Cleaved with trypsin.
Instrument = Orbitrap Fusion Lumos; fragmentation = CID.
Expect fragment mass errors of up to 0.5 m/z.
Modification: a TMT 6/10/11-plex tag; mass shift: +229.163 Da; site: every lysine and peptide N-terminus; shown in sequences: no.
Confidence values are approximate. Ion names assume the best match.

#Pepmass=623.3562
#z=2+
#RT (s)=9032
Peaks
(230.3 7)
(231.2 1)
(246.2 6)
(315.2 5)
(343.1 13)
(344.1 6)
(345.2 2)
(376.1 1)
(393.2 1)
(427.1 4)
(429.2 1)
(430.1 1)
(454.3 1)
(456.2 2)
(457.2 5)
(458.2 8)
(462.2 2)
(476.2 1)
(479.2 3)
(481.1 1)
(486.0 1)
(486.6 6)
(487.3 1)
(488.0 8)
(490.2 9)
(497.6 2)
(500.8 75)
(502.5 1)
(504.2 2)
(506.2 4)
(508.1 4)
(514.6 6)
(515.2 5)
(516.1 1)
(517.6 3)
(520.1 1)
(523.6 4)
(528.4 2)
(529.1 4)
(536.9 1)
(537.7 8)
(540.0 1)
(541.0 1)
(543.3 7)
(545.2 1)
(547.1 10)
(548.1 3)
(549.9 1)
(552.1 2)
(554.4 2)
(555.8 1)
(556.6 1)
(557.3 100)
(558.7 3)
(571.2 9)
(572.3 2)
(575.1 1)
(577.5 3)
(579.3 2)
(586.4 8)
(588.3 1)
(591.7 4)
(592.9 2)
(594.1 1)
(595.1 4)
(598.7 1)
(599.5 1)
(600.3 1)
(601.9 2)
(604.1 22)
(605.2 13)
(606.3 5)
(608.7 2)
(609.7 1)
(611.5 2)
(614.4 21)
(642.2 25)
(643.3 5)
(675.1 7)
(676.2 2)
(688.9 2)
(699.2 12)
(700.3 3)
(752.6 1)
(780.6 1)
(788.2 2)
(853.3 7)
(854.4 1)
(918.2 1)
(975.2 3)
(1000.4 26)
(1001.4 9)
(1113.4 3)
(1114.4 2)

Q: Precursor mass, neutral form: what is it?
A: 1244.698 Da, calculated as (m/z − 1.00728) × 2.

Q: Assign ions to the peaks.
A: 458.2 b2; 529.1 y5-H2O; 543.3 a3; 547.1 y5; 548.1 y5 M+1; 571.2 b3; 572.3 b3 M+1; 604.1 y6; 614.4 prec-H2O²⁺; 642.2 b4; 643.3 b4 M+1; 675.1 y7; 676.2 y7 M+1; 699.2 b5; 700.3 b5 M+1; 853.3 b7; 854.4 b7 M+1; 1000.4 b8; 1001.4 b8 M+1; 1113.4 b9; 1114.4 b9 M+1

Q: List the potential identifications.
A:
  VEIAGPGFIN (0.99)

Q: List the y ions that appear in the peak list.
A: y5, y6 and y7.

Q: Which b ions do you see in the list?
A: b2, b3, b4, b5, b7, b8 and b9.

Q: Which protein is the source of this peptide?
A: Arginine--tRNA ligase, cytoplasmic (RARS1, P54136), residues 154 to 163.